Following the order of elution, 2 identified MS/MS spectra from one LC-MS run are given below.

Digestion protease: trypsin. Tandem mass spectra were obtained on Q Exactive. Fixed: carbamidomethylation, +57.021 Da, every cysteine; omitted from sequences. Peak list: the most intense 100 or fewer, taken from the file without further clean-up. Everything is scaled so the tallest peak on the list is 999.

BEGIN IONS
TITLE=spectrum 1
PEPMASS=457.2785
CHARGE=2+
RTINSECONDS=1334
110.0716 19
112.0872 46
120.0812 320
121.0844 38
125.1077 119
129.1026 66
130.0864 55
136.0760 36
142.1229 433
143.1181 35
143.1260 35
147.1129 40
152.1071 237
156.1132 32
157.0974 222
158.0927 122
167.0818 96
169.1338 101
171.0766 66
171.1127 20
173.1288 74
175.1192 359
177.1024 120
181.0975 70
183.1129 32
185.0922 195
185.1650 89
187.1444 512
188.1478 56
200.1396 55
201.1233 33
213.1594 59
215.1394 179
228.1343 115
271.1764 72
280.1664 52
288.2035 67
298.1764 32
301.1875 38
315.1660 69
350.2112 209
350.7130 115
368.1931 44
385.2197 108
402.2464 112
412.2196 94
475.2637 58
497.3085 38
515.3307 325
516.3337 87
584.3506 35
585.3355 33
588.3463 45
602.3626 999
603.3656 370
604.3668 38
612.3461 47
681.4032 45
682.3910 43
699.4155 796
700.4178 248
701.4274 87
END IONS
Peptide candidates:
  LTPSLNLR (confident)
Mods: none | Formula: C40H72N12O12 | Precursor mass error: +3.5 ppm | Explained intensity: 73%
Peak labels:
imm. R-NH3: 112.09
int PS-CO: 157.10
y1-NH3: 158.09
int PS-H2O: 167.08
int SL-CO: 173.13
y1: 175.12
int SL-H2O: 183.11
int PS: 185.09
a2: 187.14
a2 isotope: 188.15
int LN-CO: 200.14
int SL: 201.12
b2: 215.14
int LN: 228.13
y2-NH3: 271.18
int PSL-H2O: 280.17
y2: 288.20
int PSL: 298.18
int SLN: 315.17
y6²⁺: 350.21
y6²⁺ isotope: 350.71
y3-NH3: 385.22
y3: 402.25
int PSLN: 412.22
y4: 515.33
y4 isotope: 516.33
y5-H2O: 584.35
y5-NH3: 585.34
y5: 602.36
y5 isotope: 603.37
y5 2nd isotope: 604.37
y6-H2O: 681.40
y6-NH3: 682.39
y6: 699.42
y6 isotope: 700.42
y6 2nd isotope: 701.43

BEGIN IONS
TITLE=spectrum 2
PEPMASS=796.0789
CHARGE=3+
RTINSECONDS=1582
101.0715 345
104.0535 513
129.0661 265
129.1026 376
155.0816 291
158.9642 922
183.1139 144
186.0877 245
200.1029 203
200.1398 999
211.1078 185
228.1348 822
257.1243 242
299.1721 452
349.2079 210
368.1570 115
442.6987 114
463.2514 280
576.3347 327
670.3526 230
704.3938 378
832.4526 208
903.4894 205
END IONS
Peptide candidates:
  NLATAAGAIAGGMAGQQAQGALNTTK (fairly confident)
Mods: none | Formula: C98H168N32O35S | Precursor mass error: +3.3 ppm | Explained intensity: 80%
Peak labels:
imm. Q: 101.07
imm. M: 104.05
int AG: 129.07
y1-H2O: 129.10
int GQ: 186.09
int QA: 200.10
a2: 200.14
b2-NH3: 211.11
b2: 228.13
int QQ: 257.12
b3: 299.17
y3: 349.21
y4: 463.25
y5: 576.33
b8: 670.35
y7: 704.39
y8: 832.45
y9: 903.49